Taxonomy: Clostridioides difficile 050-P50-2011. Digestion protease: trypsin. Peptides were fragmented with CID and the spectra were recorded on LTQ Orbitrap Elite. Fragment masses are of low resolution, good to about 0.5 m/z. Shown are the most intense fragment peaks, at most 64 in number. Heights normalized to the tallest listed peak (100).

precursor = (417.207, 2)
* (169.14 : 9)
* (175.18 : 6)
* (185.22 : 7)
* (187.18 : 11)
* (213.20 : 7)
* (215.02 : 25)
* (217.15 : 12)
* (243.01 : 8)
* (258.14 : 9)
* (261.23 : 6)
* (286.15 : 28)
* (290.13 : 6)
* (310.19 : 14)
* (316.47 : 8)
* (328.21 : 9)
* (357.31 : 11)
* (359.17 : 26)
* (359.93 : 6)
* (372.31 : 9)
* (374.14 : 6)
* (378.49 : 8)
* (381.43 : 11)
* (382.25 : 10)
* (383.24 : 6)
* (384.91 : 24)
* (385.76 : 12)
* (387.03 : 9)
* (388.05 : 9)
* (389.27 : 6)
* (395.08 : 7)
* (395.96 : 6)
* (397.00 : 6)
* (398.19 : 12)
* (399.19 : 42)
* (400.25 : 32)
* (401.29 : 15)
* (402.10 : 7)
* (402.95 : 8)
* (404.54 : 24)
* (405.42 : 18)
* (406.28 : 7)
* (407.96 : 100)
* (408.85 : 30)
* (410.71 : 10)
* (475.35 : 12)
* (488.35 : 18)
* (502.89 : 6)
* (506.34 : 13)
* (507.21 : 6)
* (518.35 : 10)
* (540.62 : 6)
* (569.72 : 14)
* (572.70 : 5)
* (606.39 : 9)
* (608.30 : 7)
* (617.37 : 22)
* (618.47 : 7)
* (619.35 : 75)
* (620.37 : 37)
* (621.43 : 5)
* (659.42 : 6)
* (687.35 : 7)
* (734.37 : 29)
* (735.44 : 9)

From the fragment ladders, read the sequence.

At charge 2+, a precursor m/z of 417.207 gives a neutral mass of 832.399 Da.

y series, C-terminal end first, starting from the mass of water plus a proton (19.018):
y(n) 359.17: +340.15 = a stretch that the mass alone does not identify
y(n) 506.34: +147.17 = tentatively F, or M(+15.99)
y(n) 619.35: +113.01 = L/I
y(n) 734.37: +115.02 = D
Delta (MH+ - last y): 99.04 = V

With a proton (1.007) as the starting point, the b ladder from the N-terminus reads:
b2 215.02: +214.01 = a mass that would fit D + V, or L/I + T
b3 328.21: +113.19 = L/I
b4 475.35: +147.14 = tentatively F, or M(+15.99)
b6 687.35: +212.00 = a mass that would fit D + P, or L/I + V
Last b ion to whole peptide (MH+, less water): 128.05 = K/Q

Partial sequence: VDL[gap 147.14][gap 212.00](K/Q). Mass does not tell L from I, so L stands for either.

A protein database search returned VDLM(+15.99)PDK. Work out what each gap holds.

Gap 147.14 -> M(+15.99) (147.035)
Gap 212.00 -> PD (212.080)
The peptide's calculated mass is 832.400 Da.

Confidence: 0.99
Identified fragments:
* 187.18 = a2
* 215.02 = b2
* 310.19 = b3-18 or y5^2
* 328.21 = b3
* 359.17 = y3
* 407.96 = precursor-18^2
* 475.35 = b4
* 506.34 = y4
* 507.21 = y4 isotope
* 619.35 = y5
* 620.37 = y5 isotope
* 687.35 = b6
* 734.37 = y6
* 735.44 = y6 isotope